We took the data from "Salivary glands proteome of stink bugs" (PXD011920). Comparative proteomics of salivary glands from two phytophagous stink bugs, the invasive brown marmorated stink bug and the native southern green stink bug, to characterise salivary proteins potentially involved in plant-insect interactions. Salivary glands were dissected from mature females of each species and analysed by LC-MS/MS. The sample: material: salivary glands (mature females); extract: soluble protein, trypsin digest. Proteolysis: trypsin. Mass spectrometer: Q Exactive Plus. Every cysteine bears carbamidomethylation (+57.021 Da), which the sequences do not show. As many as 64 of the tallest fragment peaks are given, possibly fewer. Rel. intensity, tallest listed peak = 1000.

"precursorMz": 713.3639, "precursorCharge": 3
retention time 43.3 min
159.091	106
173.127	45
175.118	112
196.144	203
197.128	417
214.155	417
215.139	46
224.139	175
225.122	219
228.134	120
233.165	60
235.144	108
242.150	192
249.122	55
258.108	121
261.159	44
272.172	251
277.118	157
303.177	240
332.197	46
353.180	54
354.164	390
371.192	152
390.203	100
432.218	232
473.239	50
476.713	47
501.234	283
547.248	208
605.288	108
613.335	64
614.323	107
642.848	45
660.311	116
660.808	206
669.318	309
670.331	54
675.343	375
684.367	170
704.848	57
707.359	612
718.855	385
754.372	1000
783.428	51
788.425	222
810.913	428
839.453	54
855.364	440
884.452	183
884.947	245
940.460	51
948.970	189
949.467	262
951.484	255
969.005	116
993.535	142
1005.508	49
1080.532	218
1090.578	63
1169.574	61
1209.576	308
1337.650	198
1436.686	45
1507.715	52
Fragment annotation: 175.118 = y1, 303.177 = y2, 432.218 = y3, 547.248 = y4, 675.343 = y5, 788.425 = y6, 951.484 = y7, 1080.532 = y8, 1209.576 = y9, 605.288 = y9++, 1337.650 = y10, 669.318 = y10++, 1436.686 = y11, 718.855 = y11++, 1507.715 = y12, 754.372 = y12++, 810.913 = y13++, 884.452 = y14++, 948.970 = y15++, 1005.508 = y16++, 242.150 = b2, 371.192 = b3, 660.311 = y10-H2O++, 660.808 = y10-NH3++, 940.460 = y15-NH3++, 224.139 = b2-H2O, 225.122 = b2-NH3, 353.180 = b3-H2O, 354.164 = b3-NH3, 501.234 = b4-NH3, 613.335 = b5-H2O, 614.323 = b5-NH3, 684.367 = b6-H2O, 783.428 = b7-H2O, 1169.574 = b10-H2O, 214.155 = a2, 707.359 = p-H2O+++, 228.134 = internal VQ, 233.165 = internal FL-CO, 249.122 = internal EF-CO, 258.108 = internal QE, 261.159 = internal FL, 277.118 = internal EF, 332.197 = internal FLA, 390.203 = internal LEF, 884.947 = y14++ 13C, 949.467 = y15++ 13C
Match: QLEFLAVQEEYIKDEQR, probability 99%
Chemical formula: C95H148N24O32
Bonds covered: 16 of 16
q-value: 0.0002